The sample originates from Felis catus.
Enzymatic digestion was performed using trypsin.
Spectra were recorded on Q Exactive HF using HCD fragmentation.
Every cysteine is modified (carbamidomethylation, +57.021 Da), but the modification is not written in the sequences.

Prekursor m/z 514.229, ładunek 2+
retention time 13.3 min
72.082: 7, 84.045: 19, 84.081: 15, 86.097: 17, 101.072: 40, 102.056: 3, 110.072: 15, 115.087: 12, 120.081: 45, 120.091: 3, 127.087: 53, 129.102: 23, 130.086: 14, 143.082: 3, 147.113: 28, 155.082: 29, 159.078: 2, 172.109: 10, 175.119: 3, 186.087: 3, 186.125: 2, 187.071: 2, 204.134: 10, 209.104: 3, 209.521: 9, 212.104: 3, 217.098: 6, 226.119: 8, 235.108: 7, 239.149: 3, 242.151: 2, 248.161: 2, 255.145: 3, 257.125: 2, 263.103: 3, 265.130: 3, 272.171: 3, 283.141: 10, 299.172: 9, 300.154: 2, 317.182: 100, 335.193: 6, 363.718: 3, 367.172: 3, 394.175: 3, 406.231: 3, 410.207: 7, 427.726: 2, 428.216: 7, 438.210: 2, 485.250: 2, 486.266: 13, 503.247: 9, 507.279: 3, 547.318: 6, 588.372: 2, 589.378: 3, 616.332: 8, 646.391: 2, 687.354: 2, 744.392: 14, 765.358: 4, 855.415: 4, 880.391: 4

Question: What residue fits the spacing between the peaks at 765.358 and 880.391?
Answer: Gap 115.033: aspartate (D), residue mass 115.027.

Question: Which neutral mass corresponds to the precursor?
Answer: 1026.443 Da; that is (m/z − 1.00728) times 2.

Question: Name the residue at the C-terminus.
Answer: Lysine [K].

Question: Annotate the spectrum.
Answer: 147.11: y1 | 248.16: y2 | 335.19: y3 | 406.23: y4 | 507.28: y5 | 765.36: y7 | 880.39: y8 | 263.10: b2 | 129.10: y1-H2O | 130.09: y1-NH3 | 317.18: y3-H2O | 235.11: a2 | 84.05: E-H2O immonium | 84.08: K-NH3 immonium | 102.06: E immonium | 120.08: F immonium

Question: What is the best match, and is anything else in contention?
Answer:
  FDEETASTK, 99%

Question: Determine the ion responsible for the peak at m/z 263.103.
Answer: That's b2 at m/z 263.103, in other words the first 2 residues (FD), charge 1+.

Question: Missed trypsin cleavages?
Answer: No missed cleavages.

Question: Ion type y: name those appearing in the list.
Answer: y1, y2, y3, y4, y5, y7 and y8.